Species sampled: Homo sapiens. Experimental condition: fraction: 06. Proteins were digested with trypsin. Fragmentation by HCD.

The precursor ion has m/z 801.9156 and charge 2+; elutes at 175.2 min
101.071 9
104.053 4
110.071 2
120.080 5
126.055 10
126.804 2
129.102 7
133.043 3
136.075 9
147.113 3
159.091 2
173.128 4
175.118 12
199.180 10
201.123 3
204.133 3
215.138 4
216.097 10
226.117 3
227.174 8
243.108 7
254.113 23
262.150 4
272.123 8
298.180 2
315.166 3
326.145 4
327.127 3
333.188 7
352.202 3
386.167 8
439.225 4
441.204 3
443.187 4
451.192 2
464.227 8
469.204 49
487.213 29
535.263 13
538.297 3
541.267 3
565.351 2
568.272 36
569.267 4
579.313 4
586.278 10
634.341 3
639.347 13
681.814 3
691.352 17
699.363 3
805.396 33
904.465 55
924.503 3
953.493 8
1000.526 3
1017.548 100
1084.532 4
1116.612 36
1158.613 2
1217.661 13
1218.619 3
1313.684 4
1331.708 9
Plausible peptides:
1. [+42.0106]-TQNTVIVNGVAMASR	0.99
Chemical formula: C66H115N21O23S
Calculated mass: 1601.8195 Da
Precursor error: -1.8 ppm
Matched intensity: 78%
Cleavages seen: 12 of 14
Protein: Transmembrane protein 176B (TMEM176B, Q3YBM2)
Location: 2-16
Organism: Homo sapiens
Neutral mass: 1601.817 Da
Order not fixed by the main ion series: T1-Q2, G9-V10
Peak labels: 175.118 (y1), 262.150 (y2), 333.188 (y3), 464.227 (y4), 535.263 (y5), 691.352 (y7), 805.396 (y8), 904.465 (y9), 1017.548 (y10), 1116.612 (y11), 1217.661 (y12), 1331.708 (y13), 272.123 (b2), 386.167 (b3), 487.213 (b4), 586.278 (b5), 699.363 (b6), 1000.526 (y10-NH3), 1313.684 (y13-H2O), 254.113 (b2-H2O), 469.204 (b4-H2O), 568.272 (b5-H2O), 173.128 (TV-CO internal), 201.123 (TV internal), 216.097 (NT internal), 243.108 (QN internal), 315.166 (NTV internal), 101.071 (immonium Q), 104.053 (immonium M)